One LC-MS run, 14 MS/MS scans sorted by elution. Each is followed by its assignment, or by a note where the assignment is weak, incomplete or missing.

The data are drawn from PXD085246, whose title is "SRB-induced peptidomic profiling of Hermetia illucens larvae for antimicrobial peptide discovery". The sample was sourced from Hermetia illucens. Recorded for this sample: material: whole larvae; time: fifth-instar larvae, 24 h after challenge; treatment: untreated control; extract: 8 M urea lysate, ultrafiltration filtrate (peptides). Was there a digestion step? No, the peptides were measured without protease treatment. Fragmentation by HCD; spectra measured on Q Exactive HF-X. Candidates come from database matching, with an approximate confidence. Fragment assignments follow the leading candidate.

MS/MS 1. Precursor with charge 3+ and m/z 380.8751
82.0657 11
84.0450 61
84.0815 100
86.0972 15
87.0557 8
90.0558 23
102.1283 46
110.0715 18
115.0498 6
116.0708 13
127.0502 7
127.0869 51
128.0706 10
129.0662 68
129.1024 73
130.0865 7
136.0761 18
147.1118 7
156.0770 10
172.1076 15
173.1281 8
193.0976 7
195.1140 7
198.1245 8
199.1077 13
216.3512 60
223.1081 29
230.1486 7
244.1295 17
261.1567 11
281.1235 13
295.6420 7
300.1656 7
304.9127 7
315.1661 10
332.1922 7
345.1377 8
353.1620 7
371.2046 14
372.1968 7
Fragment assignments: no ion series assigned
Suggested sequence: none found

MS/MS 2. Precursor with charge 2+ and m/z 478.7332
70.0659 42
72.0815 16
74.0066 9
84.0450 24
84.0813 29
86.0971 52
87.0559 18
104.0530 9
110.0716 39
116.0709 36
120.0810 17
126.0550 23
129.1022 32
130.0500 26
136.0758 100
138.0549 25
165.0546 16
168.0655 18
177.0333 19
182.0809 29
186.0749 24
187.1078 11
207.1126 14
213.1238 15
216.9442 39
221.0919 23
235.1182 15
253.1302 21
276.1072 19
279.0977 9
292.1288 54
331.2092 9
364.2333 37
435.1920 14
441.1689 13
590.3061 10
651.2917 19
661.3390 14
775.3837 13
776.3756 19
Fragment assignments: 182.0809 = y1 +Y | 590.3061 = b5 | 661.3390 = b6 +A | 775.3837 = b7 +N | 279.0977 = y2-NH3 | 207.1126 = a2 | 84.0450 = Imm-Q-NH3 | 87.0559 = Imm-N | 120.0810 = Imm-F | 136.0758 = Imm-Y
Suggested sequence: SFRQAANY
Probability: 0.70

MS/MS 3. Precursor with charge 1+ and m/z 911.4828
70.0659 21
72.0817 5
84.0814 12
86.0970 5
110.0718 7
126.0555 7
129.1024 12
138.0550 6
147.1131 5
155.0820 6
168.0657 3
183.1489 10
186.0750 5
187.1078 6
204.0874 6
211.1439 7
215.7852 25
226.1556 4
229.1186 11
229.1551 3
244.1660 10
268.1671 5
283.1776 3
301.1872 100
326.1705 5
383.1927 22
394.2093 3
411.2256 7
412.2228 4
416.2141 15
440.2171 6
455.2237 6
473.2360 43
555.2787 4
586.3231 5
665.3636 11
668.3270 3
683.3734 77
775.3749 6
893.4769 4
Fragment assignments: 147.1131 = y1 +K | 244.1660 = y2 +P | 301.1872 = y3 +G | 416.2141 = y4 +D | 473.2360 = y5 +G | 586.3231 = y6 +I | 683.3734 = y7 +P | 229.1186 = b2 +VE | 326.1705 = b3 +P | 668.3270 = b7 | 129.1024 = y1-H2O | 226.1556 = y2-H2O | 283.1776 = y3-H2O | 455.2237 = y5-H2O | 665.3636 = y7-H2O | 893.4769 = prec-H2O | 155.0820 = GP internal | 183.1489 = PI-CO internal | 211.1439 = PI internal | 268.1671 = PIG internal | 383.1927 = PIGD internal | 440.2171 = PIGDG internal | 70.0659 = Imm-P | 72.0817 = Imm-V | 84.0814 = Imm-K-NH3 | 86.0970 = Imm-L/I
Suggested sequence: VEPIGDGPK
Probability: 0.99
Modified residues: none; Share of listed intensity explained: 82%; Stretches of unproven order: V1-E2

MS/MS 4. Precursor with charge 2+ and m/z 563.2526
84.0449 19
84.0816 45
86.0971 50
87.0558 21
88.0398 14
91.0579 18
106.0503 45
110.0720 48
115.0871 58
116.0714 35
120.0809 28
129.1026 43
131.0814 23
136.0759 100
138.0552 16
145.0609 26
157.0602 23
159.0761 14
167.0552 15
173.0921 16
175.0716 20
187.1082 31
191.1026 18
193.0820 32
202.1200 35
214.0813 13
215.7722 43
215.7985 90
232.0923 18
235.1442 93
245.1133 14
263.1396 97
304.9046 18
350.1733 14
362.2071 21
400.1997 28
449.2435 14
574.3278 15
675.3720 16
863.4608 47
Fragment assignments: 106.0503 = y1 +S | 193.0820 = y2 +S | 263.1396 = b2 +YV | 400.1997 = b3 +H | 88.0398 = y1-H2O | 175.0716 = y2-H2O | 232.0923 = y3-H2O | 235.1442 = a2 | 110.0720 = Imm-H | 120.0809 = Imm-F | 136.0759 = Imm-Y
Suggested sequence: YVHAGGFGSGSS
Probability: 0.65

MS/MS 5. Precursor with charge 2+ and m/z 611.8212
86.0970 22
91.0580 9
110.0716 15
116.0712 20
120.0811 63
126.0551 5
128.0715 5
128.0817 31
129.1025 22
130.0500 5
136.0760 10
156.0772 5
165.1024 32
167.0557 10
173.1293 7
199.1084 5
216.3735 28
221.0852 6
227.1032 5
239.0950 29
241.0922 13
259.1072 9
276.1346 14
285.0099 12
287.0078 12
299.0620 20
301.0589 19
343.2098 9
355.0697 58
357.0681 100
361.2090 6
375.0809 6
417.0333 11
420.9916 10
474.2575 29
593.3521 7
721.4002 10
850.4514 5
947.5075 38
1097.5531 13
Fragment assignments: 343.2098 = y3 +PRA | 593.3521 = y5 +HL | 361.2090 = y7++ +GA | 850.4514 = y8 +E | 947.5075 = y9 +P | 474.2575 = y9++ | 276.1346 = b2 +FQ | 259.1072 = b2-NH3 | 86.0970 = Imm-L/I | 110.0716 = Imm-H | 120.0811 = Imm-F
Suggested sequence: FQPEGAHLPRA
Probability: 0.95
Modified residues: none; Share of listed intensity explained: 30%; Stretches of unproven order: F1-Q2, G5-A6, H7-L8, P9-A11

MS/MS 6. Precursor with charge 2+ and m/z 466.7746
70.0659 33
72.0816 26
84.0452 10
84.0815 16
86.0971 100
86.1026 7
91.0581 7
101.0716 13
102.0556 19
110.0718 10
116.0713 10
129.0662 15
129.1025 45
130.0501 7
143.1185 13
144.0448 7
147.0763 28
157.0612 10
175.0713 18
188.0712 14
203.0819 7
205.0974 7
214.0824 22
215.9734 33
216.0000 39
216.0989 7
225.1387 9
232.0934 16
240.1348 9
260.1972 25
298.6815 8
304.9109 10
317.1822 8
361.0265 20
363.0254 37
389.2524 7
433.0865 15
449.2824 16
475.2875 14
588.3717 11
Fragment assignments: no ion series assigned
Suggested sequence: no peptide assigned

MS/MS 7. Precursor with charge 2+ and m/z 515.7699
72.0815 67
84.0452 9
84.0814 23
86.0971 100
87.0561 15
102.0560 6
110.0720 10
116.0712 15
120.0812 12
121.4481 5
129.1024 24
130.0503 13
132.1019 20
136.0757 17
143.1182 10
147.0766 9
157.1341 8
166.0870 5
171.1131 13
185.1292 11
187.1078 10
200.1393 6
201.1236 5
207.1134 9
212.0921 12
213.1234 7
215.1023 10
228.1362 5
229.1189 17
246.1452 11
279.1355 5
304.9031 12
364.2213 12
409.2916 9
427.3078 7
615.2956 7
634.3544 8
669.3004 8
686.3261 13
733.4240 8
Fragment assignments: 132.1019 = y1 +L | 246.1452 = y2 +N | 200.1393 = b2 +KA | 686.3261 = b6 | 228.1362 = y2-H2O | 229.1189 = y2-NH3 | 669.3004 = b6-NH3 | 143.1182 = AV-CO internal | 171.1131 = AV internal | 72.0815 = Imm-V | 84.0814 = Imm-K-NH3 | 86.0971 = Imm-L/I | 87.0561 = Imm-N
Suggested sequence: KAWDNAVNL
Probability: 0.95
Modified residues: none; Share of listed intensity explained: 54%; Stretches of unproven order: K1-A2, W3-A6

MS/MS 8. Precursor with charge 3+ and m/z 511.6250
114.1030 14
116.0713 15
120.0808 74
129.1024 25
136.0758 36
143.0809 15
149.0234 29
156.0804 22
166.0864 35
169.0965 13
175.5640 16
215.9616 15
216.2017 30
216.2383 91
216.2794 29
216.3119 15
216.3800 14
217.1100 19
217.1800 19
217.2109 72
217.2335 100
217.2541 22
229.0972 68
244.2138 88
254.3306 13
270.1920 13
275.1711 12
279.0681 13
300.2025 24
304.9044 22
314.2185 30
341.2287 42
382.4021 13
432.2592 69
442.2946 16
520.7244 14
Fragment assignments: no ion series assigned
Suggested sequence: no peptide assigned

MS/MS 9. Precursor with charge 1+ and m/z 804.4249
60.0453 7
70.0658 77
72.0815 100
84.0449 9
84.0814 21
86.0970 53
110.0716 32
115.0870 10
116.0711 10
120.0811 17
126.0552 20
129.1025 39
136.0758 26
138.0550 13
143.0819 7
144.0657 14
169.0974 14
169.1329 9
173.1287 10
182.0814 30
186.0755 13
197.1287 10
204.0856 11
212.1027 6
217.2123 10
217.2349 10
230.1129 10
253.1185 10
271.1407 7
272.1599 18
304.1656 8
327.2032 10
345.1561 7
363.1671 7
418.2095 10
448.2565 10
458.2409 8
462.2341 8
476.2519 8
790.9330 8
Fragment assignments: 116.0711 = y1 +P | 230.1129 = y2 +N | 272.1599 = b3 +SAI | 476.2519 = b5 +FG | 212.1027 = y2-H2O | 458.2409 = b5-H2O | 60.0453 = a1 | 448.2565 = a5 | 271.1407 = GVN internal | 304.1656 = FGV internal | 418.2095 = FGVN internal | 70.0658 = Imm-P | 72.0815 = Imm-V | 86.0970 = Imm-L/I | 120.0811 = Imm-F
Suggested sequence: SAIFGVNP
Probability: 0.90
Modified residues: none; Share of listed intensity explained: 49%; Stretches of unproven order: S1-I3, F4-G5

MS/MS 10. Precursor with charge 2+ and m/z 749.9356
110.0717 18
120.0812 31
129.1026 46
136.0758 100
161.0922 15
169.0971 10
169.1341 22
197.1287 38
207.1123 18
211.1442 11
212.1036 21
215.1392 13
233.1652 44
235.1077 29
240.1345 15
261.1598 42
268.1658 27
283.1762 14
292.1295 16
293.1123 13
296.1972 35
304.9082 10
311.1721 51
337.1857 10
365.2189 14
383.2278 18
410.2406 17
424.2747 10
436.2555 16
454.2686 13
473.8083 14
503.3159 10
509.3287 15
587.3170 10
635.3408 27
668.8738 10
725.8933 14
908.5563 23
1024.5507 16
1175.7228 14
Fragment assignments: no ion series assigned
Suggested sequence: unidentified

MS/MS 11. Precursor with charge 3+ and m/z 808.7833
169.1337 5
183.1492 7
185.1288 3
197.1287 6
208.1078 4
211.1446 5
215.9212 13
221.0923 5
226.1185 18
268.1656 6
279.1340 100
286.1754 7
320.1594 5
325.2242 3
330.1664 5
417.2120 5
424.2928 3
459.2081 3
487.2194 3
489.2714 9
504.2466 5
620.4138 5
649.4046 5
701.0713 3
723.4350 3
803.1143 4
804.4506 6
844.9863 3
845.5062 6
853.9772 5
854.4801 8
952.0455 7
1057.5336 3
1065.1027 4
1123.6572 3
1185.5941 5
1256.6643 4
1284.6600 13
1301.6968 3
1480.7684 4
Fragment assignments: 279.1340 = y2 +PY | 504.2466 = y4 +PQ | 1123.6572 = y10 | 226.1185 = b2 +QP | 1301.6968 = b11 | 487.2194 = y4-NH3 | 844.9863 = y15-H2O++ | 208.1078 = b2-H2O | 1057.5336 = b9-NH3 | 1185.5941 = b10-NH3 | 1284.6600 = b11-NH3 | 1480.7684 = b13-NH3 | 804.4506 = b14-H2O++ | 853.9772 = b15-H2O++ | 854.4801 = b15-NH3++ | 952.0455 = b17-H2O++ | 1065.1027 = b19-NH3++ | 803.1143 = prec-NH3+++ | 169.1337 = VP-CO internal | 197.1287 = VP internal | 325.2242 = PVK internal | 330.1664 = EVT internal | 424.2928 = VPVK internal | 620.4138 = PVKVPV internal
Suggested sequence: QPYEVTRTVQVPVKVPVPQPY
Probability: 0.60

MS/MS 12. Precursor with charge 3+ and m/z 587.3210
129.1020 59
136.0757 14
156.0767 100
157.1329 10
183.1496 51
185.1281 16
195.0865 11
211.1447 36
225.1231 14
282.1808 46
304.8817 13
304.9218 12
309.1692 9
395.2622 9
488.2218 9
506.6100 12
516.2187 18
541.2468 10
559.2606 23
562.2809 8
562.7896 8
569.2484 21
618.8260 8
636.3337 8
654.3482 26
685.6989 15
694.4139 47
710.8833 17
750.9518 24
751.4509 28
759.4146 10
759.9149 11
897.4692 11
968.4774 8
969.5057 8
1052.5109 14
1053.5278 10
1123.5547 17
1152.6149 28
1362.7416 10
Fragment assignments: 156.0767 = y1 +H | 1052.5109 = y9 | 1123.5547 = y10 +A | 562.2809 = y10++ | 618.8260 = y11++ +L | 654.3482 = y12++ +A | 710.8833 = y13++ +L | 759.4146 = y14++ +P | 506.6100 = y14+++ | 225.1231 = b2-H2O | 282.1808 = PLA internal | 395.2622 = IPLA internal | 136.0757 = Imm-Y | 759.9149 = y14++ iso1
Suggested sequence: [Acetyl]-SIPLALASGTGRFYKH
Probability: 0.90
Modified residues: acetylation on the N-terminus; Share of listed intensity explained: 38%; Stretches of unproven order: S1-I2, S8-K15

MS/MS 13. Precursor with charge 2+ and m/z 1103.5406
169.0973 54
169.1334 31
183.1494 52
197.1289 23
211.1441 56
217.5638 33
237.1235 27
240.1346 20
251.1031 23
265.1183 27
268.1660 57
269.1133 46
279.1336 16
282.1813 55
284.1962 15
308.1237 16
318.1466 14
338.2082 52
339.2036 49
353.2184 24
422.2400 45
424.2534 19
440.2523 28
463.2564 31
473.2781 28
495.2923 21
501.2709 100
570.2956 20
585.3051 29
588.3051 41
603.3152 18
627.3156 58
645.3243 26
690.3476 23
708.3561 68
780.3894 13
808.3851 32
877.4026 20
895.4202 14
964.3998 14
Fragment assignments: no ion series assigned
Suggested sequence: unidentified

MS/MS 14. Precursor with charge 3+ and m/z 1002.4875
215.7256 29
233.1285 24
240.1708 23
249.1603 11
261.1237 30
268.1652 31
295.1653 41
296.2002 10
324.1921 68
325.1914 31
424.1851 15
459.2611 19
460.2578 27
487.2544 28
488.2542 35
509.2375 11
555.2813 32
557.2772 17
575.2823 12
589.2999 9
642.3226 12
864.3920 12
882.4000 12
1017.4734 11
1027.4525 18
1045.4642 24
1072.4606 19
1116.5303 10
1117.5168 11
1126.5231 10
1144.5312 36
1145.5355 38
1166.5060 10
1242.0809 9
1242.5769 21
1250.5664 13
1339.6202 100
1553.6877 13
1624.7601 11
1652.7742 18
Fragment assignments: no ion series assigned
Suggested sequence: no confident match